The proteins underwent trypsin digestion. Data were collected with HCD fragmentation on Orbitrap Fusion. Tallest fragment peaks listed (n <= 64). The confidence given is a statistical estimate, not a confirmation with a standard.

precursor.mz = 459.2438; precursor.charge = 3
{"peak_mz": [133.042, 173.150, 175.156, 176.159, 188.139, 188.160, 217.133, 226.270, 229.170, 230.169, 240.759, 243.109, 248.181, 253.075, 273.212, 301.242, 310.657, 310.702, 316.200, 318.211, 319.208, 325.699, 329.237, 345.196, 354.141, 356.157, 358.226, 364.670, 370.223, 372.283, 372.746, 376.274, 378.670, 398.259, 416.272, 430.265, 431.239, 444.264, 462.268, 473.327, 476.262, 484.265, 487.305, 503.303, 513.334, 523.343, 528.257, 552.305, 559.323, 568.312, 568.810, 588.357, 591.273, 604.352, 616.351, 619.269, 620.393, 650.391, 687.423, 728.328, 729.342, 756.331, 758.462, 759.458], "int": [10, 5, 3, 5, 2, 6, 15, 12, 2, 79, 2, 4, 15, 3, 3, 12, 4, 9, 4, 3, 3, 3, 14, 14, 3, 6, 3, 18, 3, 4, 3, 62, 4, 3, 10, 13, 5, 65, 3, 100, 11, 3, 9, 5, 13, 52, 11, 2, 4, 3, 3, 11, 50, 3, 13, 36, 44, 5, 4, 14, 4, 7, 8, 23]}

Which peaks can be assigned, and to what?
y1 376.274; y2 523.343; y3 620.393; y3²⁺ 310.702; b1 345.196; b3 619.269; b4 756.331; b4²⁺ 378.670; a2 431.239; a3 591.273; a4 728.328; imm(C(cam)) 133.042; cleaved tag 230.169

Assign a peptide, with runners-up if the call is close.
(tmt)-DNC(cam)HPFK(tmt)
ID confidence: high, 95%
Not ruled out: nothing close

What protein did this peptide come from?
Cytochrome c oxidase assembly protein COX18, mitochondrial (COX18, Q8N8Q8), residues 163 to 169.

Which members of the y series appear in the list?
y1, y2 and y3.